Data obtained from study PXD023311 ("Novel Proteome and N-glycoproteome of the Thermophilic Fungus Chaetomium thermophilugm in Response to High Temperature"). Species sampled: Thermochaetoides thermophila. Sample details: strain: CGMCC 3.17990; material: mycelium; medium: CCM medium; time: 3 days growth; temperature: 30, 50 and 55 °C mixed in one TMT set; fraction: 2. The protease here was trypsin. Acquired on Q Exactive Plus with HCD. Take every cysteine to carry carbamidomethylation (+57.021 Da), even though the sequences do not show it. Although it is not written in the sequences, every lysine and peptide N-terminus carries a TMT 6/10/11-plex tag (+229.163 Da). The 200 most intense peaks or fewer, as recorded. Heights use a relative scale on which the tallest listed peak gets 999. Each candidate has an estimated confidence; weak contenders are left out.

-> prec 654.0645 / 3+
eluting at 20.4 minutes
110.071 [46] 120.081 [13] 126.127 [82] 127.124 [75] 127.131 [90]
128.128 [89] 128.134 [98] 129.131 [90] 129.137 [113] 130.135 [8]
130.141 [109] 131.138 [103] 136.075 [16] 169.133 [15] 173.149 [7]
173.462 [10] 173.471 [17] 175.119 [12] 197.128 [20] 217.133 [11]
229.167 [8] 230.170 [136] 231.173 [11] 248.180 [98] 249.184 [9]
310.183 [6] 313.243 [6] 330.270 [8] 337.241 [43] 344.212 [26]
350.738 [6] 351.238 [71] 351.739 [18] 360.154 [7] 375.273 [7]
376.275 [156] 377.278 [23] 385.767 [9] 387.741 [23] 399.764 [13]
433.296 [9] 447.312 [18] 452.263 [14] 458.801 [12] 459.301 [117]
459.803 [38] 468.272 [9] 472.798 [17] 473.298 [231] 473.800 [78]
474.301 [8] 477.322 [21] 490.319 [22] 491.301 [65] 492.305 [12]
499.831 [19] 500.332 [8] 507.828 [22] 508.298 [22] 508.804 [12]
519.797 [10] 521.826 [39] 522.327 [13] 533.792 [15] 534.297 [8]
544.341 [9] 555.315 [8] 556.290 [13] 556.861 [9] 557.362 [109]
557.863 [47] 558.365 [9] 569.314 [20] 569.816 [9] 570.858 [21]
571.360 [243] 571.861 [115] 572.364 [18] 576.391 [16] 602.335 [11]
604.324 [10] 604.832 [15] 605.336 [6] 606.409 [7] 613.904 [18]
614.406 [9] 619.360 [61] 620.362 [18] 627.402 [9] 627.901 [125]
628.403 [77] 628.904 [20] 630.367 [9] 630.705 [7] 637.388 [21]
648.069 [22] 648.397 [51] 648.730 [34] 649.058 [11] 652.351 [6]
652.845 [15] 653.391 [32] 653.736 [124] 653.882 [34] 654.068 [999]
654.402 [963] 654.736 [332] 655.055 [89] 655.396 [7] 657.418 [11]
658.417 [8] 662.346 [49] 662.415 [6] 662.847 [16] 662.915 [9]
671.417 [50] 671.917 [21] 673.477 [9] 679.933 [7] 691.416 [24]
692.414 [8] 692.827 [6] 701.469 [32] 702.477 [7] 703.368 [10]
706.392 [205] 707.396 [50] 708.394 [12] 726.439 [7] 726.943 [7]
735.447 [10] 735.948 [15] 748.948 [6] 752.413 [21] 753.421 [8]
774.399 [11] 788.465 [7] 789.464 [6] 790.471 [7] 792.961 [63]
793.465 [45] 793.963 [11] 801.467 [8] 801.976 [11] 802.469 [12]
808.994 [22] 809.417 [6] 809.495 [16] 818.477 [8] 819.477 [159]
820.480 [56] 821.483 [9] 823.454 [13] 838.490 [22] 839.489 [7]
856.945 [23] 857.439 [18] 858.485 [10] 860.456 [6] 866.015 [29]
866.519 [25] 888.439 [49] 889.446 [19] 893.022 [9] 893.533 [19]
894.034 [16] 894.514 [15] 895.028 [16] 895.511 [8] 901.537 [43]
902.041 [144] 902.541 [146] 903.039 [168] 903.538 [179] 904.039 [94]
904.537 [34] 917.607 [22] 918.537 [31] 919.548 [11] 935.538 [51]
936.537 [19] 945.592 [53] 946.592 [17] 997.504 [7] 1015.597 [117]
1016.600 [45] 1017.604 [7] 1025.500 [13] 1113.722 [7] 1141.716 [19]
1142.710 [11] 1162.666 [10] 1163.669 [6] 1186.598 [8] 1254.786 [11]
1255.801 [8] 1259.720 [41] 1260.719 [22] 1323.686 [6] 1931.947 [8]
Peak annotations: 120.081 is immonium F | 126.127 is tag reporter | 127.124 is tag reporter | 127.131 is tag reporter | 128.128 is tag reporter | 128.134 is tag reporter | 129.131 is tag reporter | 129.137 is tag reporter | 130.135 is tag reporter | 130.141 is tag reporter | 131.138 is tag reporter | 169.133 is internal PV-CO | 197.128 is internal PV | 230.170 is cleaved tag | 231.173 is cleaved tag isotope | 310.183 is y3++ | 344.212 is b1 | 351.238 is b2++ | 351.739 is b2++ isotope | 376.275 is y1 | 377.278 is y1 isotope | 399.764 is b3++ | 473.298 is b4++ | 473.800 is b4++ isotope | 474.301 is b4++ 2nd isotope | 491.301 is y2 | 492.305 is y2 isotope | 508.298 is y7++ | 508.804 is y7++ isotope | 521.826 is b5++ | 522.327 is b5++ isotope | 571.360 is b6++ | 571.861 is b6++ isotope | 572.364 is b6++ 2nd isotope | 602.335 is y3-NH3 | 619.360 is y3 | 620.362 is y3 isotope | 627.901 is b7++ | 628.403 is b7++ isotope | 628.904 is b7++ 2nd isotope | 630.367 is y9++ | 654.068 is precursor+++ | 654.402 is precursor+++ isotope | 654.736 is precursor+++ 2nd isotope | 662.415 is b8-H2O++ | 662.915 is b8-H2O++ isotope | 671.417 is b8++ | 671.917 is b8++ isotope | 673.477 is a2 | 701.469 is b2 | 702.477 is b2 isotope | 706.392 is y4 | 707.396 is y4 isotope | 708.394 is y4 2nd isotope | 726.439 is b9-H2O++ | 726.943 is b9-H2O++ isotope | 735.447 is b9++ | 735.948 is b9++ isotope | 792.961 is b10++ | 793.465 is b10++ isotope | 793.963 is b10++ 2nd isotope | 801.467 is y5-H2O | 808.994 is y10++ | 809.495 is y10++ isotope | 819.477 is y5 | 820.480 is y5 isotope | 821.483 is y5 2nd isotope | 918.537 is y6 | 919.548 is y6 isotope | 945.592 is b4 | 946.592 is b4 isotope | 1015.597 is y7 | 1016.600 is y7 isotope | 1017.604 is y7 2nd isotope | 1113.722 is a6 | 1141.716 is b6 | 1142.710 is b6 isotope | 1162.666 is y8 | 1163.669 is y8 isotope | 1254.786 is b7 | 1259.720 is y9 | 1260.719 is y9 isotope
Hits:
#1 NKPFPVLSQDK	99%
Theoretical neutral mass: 1959.1762 Da | Mass error: -2.3 ppm | Explained intensity: 67% | Cleavages seen: 10 of 10 | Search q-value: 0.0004 | Source protein: Exocyst complex protein EXO70 (CTHT_0034090, G0S641) | Position in protein: 173-183 | Protein's organism: Chaetomium thermophilum | Order not shown by the fragments: none